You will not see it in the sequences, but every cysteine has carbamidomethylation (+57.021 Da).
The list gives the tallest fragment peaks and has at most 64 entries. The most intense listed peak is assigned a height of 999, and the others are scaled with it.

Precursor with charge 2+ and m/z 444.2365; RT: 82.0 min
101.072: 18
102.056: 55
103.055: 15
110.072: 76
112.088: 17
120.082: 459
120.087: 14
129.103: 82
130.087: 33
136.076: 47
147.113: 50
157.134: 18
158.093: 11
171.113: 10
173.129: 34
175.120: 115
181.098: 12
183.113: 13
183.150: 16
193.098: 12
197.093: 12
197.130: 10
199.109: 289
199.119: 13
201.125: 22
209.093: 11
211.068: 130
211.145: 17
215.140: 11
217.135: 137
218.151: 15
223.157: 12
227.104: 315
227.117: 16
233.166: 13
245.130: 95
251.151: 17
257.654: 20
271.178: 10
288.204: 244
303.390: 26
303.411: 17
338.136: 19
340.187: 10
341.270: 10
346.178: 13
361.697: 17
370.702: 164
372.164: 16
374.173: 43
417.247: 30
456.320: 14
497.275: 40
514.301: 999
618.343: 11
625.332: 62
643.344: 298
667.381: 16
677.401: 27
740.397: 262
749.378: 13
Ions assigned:
175.120 → y(1) +R
288.204 → y(2) +L
417.247 → y(3) +E
514.301 → y(4) +P
257.654 → y(4) 2+
643.344 → y(5) +E
740.397 → y(6) +P
370.702 → y(6) 2+
245.130 → b(2) +FP
374.173 → b(3) +E
158.093 → y(1)-NH3
271.178 → y(2)-NH3
497.275 → y(4)-NH3
625.332 → y(5)-H2O
361.697 → y(6)-H2O 2+
227.117 → b(2)-H2O
217.135 → a(2)
346.178 → a(3)
199.109 → int(PE-CO)
209.093 → int(PE-H2O)
227.104 → int(PE)
340.187 → int(PEL)
102.056 → E immonium
112.088 → R-NH3 immonium
120.082 → F immonium
Suggested sequence: FPEPELR [99%]
Mods: none
Chemical formula: C41H62N10O12
Calculated monoisotopic mass: 886.4549 Da
Precursor error: +4.0 ppm
Matched intensity: 81%
Protein match: RE74144p (Jon65Aiv, Q8SYB5)
Protein's organism: Drosophila melanogaster
Measured neutral mass: 886.458 Da
Residues whose order the peaks leave open: none

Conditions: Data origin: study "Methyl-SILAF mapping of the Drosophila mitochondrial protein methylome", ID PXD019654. Derived from Drosophila melanogaster. Protease: trypsin. The peptide ions were fragmented by HCD.